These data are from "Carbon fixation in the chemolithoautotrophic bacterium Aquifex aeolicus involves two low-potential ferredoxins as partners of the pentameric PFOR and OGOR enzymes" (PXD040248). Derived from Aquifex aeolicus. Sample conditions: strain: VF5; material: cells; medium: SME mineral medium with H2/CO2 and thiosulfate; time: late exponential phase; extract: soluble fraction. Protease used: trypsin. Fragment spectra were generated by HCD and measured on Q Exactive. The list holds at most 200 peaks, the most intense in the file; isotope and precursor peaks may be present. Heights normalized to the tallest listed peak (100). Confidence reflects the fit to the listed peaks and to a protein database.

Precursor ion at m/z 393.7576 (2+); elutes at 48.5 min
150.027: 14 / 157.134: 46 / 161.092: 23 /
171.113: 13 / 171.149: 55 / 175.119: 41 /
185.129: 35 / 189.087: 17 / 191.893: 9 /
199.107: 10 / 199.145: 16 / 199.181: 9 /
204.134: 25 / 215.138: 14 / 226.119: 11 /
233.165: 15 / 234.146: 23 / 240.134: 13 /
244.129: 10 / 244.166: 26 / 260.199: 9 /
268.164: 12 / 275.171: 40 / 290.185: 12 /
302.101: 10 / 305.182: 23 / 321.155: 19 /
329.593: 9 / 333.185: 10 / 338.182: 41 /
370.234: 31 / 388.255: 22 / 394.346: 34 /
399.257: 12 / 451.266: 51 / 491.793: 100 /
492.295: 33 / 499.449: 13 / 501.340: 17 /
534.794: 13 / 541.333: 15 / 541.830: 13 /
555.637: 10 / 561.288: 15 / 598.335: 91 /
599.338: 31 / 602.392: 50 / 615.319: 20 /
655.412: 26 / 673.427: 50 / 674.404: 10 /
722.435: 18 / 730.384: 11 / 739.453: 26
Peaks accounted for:
ion	m/z
a(2)	157.134
b(2)	185.129
y(2)	204.134
b(3)-H2O	268.164
y(3)	275.171
y(4)	388.255
b(4)	399.257
y(5)	501.340
y(6)	602.392
y(7)-H2O	655.412
y(7)	673.427
Best hit: IATLIAGK (near certain, 99%)
Modified residues: none; Precursor mass error: -0.6 ppm; Bonds covered: 6 of 7; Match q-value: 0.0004; From protein: Acetolactate synthase small subunit (ilvH, O67703); Species: Aquifex aeolicus